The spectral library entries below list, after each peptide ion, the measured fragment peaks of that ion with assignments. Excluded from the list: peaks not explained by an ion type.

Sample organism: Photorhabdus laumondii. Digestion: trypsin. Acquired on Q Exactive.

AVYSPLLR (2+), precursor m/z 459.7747
70.066	5	imm(P)
72.082	40	imm(V)
86.097	11	imm(L/I)
136.076	51	imm(Y)
143.118	100	a2
171.113	32	b2
175.119	12	y1
183.150	1	int(PL-CO)
211.144	2	int(PL)
223.108	10	int(YS-CO)
235.145	3	int(VY-CO)
249.674	22	y4^2
251.103	8	int(YS)
263.140	1	int(VY)
271.176	2	y2-NH3
284.185	1	y5-H2O^2
288.202	2	y2
293.189	2	y5^2
298.176	1	int(SPL)
324.229	1	int(PLL)
334.176	3	b3
365.717	2	y6-H2O^2
401.288	2	y3
421.208	1	b4
481.313	4	y4-NH3
498.340	34	y4
568.350	1	y5-NH3
585.373	31	y5
730.422	4	y6-H2O
731.412	2	y6-NH3
748.436	73	y6
847.507	1	y7
Confidence: 99%

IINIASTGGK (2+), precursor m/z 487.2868
74.061	6	imm(T)
84.081	2	imm(K-NH3)
86.097	100	imm(L/I)
129.103	3	y1-H2O
147.113	2	y1
199.181	67	a2
200.139	7	int(IN-CO)
204.135	2	y2
227.176	16	b2
228.134	9	int(IN)
261.155	4	y3
299.172	4	int(NIA)
341.219	13	b3
362.204	7	y4
449.236	11	y5
520.274	26	y6
633.357	11	y7
730.370	5	y8-NH3
747.400	50	y8
860.483	8	y9
Confidence: 99%

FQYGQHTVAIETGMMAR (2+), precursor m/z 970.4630
136.075	4	imm(Y)
175.119	16	y1
239.114	5	int(HT)
246.156	6	y2
259.108	9	b2-NH3
276.134	60	b2
349.151	12	int(QYG)
377.196	6	y3
439.197	10	b3
486.209	6	int(YGQH)
496.221	6	b4
565.260	12	y5
607.252	4	b5-NH3
624.279	8	b5
649.820	17	y12-H2O^2
658.826	18	y12^2
666.306	32	y6
713.844	6	y13-H2O^2
733.341	18	a6
742.364	5	y14-H2O^2
742.858	5	y14-NH3^2
743.325	5	b6-H2O
751.365	17	y14^2
761.336	29	b6
795.348	45	y7
823.892	17	y15-H2O^2
832.898	59	y15^2
834.389	6	a7
844.375	8	b7-H2O
845.365	4	b7-NH3
862.384	23	b7
887.924	7	y16-H2O^2
888.417	15	y16-NH3^2
896.929	5	y16^2
908.433	37	y8
933.465	5	a8
943.441	13	b8-H2O
961.455	70	b8
979.470	97	y9
1032.489	19	b9
1078.539	65	y10
1145.571	14	b10
1161.573	5	y11-H2O
1179.587	100	y11
1274.618	8	b11
1298.635	6	y12-H2O
1316.646	71	y12
1444.707	9	y13
1484.696	4	y14-NH3
1501.729	23	y14
1664.797	22	y15
Confidence: 99%

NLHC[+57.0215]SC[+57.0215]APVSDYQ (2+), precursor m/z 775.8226
110.072	7	imm(H)
130.050	40	y1-NH3
136.076	67	imm(Y)
147.077	100	y1
169.134	12	int(PV-CO)
197.129	8	int(PV)
200.139	4	a2
203.066	5	int(SD)
284.160	6	int(PVS)
293.113	9	y2-NH3
298.097	4	int(HC[+57.0215])
310.140	56	y2
347.184	4	b3-H2O
365.193	14	b3
366.129	8	int(SDY)
399.188	26	int(PVSD)
422.166	5	b7^2
425.171	5	y3
470.692	20	b8^2
512.199	11	y4
520.226	5	b9^2
525.229	11	b4
562.251	6	int(PVSDY)
612.255	10	b5
690.309	4	y6-H2O
708.320	22	y6
744.297	4	a6
754.278	4	b6-H2O
772.287	16	b6
815.329	9	a7
826.296	8	b7-NH3
843.324	83	b7
940.375	6	b8
1011.452	8	a9
1039.444	25	b9
1108.468	4	b10-H2O
1126.482	6	b10
1224.484	4	b11-NH3
1241.506	33	b11
1376.577	4	a12
1404.569	11	b12
Confidence: 99%

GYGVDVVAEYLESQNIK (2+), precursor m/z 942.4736
130.087	6	y1-NH3
136.076	14	imm(Y)
147.113	11	y1
157.097	5	int(GV)
193.098	22	a2
215.103	6	int(VD)
221.092	20	b2
243.133	6	int(LE)
272.124	18	int(GVD)
278.114	43	b3
314.172	8	int(VDV)
349.188	24	a4
371.193	10	int(GVDV)
374.242	12	y3
377.183	13	b4
385.207	7	int(DVVA)
435.187	11	int(YGVD)
464.216	8	a5
474.199	21	b5-H2O
492.209	26	b5
502.303	8	y4
563.282	17	a6
573.268	16	b6-H2O
589.332	34	y5
591.278	28	b6
672.338	7	b7-H2O
718.375	26	y6
831.460	27	y7
994.521	38	y8
1123.564	38	y9
1194.602	100	y10
1293.671	71	y11
1392.742	16	y12
1507.768	38	y13
Confidence: 99%

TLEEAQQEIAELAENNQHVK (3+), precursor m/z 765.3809
187.144	100	a2
200.103	6	int(AQ)
201.087	4	int(EA)
215.139	37	b2
231.098	3	int(EE-CO)
240.098	3	int(QE-H2O)
241.081	4	int(EE-H2O)
243.134	5	int(LE)
246.181	4	y2
257.125	2	int(QQ)
258.108	6	int(QE)
259.092	7	int(EE)
311.134	3	int(EAQ-H2O)
312.118	4	int(EEA-H2O)
314.171	4	int(EIA)
328.161	3	int(AQQ)
329.146	3	int(EAQ)
330.129	4	int(EEA)
344.182	8	b3
371.193	3	int(QEI)
383.240	7	y3
386.166	3	int(QQE)
457.204	6	int(EAQQ)
473.224	4	b4
625.345	4	y5
626.818	4	y11^2
739.383	11	y6
800.377	3	b7
802.906	3	y14-H2O^2
803.402	4	y14-NH3^2
811.911	5	y14^2
812.413	5	y14^2 iso1
866.937	4	y15-H2O^2
867.431	7	y15-NH3^2
868.428	19	y7
875.943	3	y15^2
911.451	6	y16^2
922.442	3	y8-NH3
929.422	6	b8
939.465	29	y8
975.977	4	y17^2
1031.996	5	y18-NH3^2
1040.503	7	y18^2
1052.548	17	y9
1181.592	15	y10
1235.609	3	y11-NH3
1252.629	26	y11
1365.716	10	y12
1494.756	7	y13
1622.817	3	y14
Confidence: 99%